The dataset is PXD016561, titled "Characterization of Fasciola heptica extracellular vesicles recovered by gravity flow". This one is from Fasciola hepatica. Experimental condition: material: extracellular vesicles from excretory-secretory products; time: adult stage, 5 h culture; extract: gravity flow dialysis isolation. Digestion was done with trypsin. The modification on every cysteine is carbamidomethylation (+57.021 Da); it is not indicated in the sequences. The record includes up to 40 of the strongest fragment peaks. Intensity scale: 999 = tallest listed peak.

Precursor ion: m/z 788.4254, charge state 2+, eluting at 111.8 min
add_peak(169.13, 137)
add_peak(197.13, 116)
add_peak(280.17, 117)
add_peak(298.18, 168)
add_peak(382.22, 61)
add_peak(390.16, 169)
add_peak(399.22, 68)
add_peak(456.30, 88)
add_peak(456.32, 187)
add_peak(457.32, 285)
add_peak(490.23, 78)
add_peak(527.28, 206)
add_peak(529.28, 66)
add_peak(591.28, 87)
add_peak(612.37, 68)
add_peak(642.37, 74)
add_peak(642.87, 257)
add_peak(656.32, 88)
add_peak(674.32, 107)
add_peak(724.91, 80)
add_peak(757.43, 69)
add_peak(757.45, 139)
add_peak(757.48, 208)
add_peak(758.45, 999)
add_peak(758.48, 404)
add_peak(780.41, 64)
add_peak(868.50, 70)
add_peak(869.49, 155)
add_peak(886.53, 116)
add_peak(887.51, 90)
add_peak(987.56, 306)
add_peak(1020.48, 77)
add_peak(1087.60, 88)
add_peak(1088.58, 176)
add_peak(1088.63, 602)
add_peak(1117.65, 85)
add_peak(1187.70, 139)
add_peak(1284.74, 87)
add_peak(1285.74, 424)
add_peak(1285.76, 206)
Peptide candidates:
#1 (ac)-SYPVTTQPGFPVIK | highly likely, 90%
Modified residues: acetylation on the N-terminus | Elemental formula: C75H114N16O21 | Theoretical neutral mass: 1574.8344 Da | Bonds covered: 5 of 13 | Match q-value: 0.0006 | Precursor neutral mass: 1574.836 Da
Ion assignments: 456.32 [y4], 757.45 [y7], 1087.60 [y10], 642.37 [y12++], 390.16 [b3], 868.50 [y8-NH3]